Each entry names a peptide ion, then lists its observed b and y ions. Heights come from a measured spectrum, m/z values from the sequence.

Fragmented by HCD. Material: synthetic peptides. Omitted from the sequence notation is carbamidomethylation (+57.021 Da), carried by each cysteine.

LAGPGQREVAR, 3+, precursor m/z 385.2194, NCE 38
175.119  86.0 <y1>, 185.128  23.0 <b2>, 242.150  2.0 <b3>
246.156  15.0 <y2>, 315.688  4.0 <y5++>, 345.224  24.0 <y3>
379.717  5.0 <y6++>, 408.228  30.0 <y7++>, 456.754  29.0 <y8++>
474.267  28.0 <y4>, 485.265  90.0 <y9++>, 520.783  100.0 <y10++>
815.448  1.0 <y7>

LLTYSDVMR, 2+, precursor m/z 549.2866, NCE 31
175.119  15.0 <y1>, 227.175  30.0 <b2>, 306.159  2.0 <y2>
328.223  8.0 <b3>, 385.679  1.0 <y6++>, 405.228  10.0 <y3>
436.203  4.0 <y7++>, 492.745  1.0 <y8++>, 520.255  7.0 <y4>
607.287  36.0 <y5>, 770.350  32.0 <y6>, 871.398  100.0 <y7>
984.482  10.0 <y8>

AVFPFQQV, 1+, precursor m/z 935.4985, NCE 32
118.086  2.4 <y1>, 171.113  8.2 <b2>, 246.145  12.9 <y2>
318.181  8.2 <b3>, 374.203  18.8 <y3>, 415.234  7.1 <b4>
521.272  7.1 <y4>, 562.302  3.5 <b5>, 618.325  100.0 <y5>
690.361  7.1 <b6>, 765.393  41.2 <y6>, 818.420  5.9 <b7>